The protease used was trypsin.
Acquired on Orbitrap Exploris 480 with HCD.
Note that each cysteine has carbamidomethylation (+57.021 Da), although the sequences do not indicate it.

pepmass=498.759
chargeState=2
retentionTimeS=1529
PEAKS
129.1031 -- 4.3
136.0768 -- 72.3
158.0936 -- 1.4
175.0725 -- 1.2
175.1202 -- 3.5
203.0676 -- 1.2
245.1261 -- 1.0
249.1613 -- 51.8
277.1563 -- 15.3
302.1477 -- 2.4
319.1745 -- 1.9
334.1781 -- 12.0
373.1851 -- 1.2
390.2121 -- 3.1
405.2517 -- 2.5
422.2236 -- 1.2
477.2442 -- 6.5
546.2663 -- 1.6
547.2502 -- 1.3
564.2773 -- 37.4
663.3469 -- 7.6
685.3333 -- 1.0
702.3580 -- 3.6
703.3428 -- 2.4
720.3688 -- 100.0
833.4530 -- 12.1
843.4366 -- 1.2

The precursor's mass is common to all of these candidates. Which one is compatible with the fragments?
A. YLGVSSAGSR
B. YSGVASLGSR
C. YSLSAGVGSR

Option A. A count of matched b and y ions gives 10 for A, 3 for B and 3 for C.

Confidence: 0.99
Peak annotations:
- 720.3688: y8
- 136.0768: immonium Y
- 249.1613: a2
- 564.2773: y6
- 277.1563: b2
- 833.4530: y9
- 334.1781: b3
- 663.3469: y7
- 477.2442: y5
- 702.3580: y8-H2O
- 175.1202: y1
- 390.2121: y4
- 703.3428: y8-NH3
- 302.1477: y3-NH3
- 319.1745: y3
- 546.2663: y6-H2O
- 158.0936: y1-NH3
- 547.2502: y6-NH3
- 373.1851: y4-NH3
- 175.0725: int. SS
- 245.1261: y2-NH3